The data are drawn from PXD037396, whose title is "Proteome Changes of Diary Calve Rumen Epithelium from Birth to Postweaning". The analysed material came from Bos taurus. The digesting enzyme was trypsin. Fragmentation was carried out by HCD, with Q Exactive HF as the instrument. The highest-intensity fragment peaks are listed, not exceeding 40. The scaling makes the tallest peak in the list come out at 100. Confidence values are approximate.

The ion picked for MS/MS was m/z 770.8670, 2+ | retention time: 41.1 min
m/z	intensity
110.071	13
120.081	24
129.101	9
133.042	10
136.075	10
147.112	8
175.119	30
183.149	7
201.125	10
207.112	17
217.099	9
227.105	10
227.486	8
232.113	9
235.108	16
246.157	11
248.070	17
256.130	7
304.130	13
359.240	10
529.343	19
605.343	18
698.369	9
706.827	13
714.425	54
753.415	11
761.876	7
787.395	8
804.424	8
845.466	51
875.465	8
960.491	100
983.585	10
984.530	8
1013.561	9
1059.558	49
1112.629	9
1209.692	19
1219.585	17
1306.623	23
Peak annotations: 120.08 [imm. F]; 133.04 [imm. C(cam)]; 175.12 [y1]; 207.11 [a2]; 217.10 [b2-H2O]; 235.11 [b2]; 246.16 [y2]; 248.07 [int(SC(cam))]; 304.13 [b3-H2O]; 359.24 [y3]; 529.34 [y5]; 714.43 [y7]; 845.47 [y8]; 960.49 [y9]; 1059.56 [y10]; 1219.59 [y11]; 1306.62 [y12]
Candidate sequences:
- FSSC(cam)VDMGQGLLAR | 0.99
Formula: C64H105N19O21S2
Bond coverage: 10 of 13
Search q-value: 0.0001
Source protein: Spectrin beta chain (SPTBN2, A0AAA9TLS4)
Protein positions: 1991-2004
Species: Bos taurus
Neutral mass: 1539.719 Da